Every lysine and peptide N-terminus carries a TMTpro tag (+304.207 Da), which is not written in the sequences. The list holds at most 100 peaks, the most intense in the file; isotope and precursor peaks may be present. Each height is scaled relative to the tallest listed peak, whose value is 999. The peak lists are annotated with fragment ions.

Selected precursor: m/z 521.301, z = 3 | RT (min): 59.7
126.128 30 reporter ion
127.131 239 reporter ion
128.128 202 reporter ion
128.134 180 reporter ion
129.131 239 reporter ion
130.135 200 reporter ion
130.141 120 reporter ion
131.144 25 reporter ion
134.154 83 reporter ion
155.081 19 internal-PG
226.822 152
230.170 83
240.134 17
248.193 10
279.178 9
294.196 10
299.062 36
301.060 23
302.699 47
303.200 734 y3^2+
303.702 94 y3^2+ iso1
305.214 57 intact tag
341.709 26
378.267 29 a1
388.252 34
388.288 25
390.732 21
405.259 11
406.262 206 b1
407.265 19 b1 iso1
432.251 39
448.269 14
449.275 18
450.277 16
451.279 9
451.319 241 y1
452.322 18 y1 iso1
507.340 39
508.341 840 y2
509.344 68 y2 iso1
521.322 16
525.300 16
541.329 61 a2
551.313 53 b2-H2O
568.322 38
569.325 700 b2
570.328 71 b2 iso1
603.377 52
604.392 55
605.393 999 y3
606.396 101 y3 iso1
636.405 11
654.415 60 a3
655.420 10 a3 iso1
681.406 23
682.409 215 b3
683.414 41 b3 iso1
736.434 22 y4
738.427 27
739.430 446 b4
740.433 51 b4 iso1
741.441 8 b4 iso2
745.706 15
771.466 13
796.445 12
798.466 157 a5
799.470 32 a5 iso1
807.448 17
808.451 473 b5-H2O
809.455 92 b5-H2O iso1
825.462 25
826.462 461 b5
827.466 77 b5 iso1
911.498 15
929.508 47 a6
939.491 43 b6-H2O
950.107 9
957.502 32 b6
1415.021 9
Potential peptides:
  TYIGSMPGK (prob. 99%)
Monoisotopic mass: 1560.8831 Da; Share of listed intensity explained: 89%; Backbone bonds with an ion: 8 of 8; Observed mass: 1560.881 Da; Order not fixed by the main ion series: none

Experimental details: Proteins were digested with trypsin. Data were collected on Orbitrap Fusion Lumos.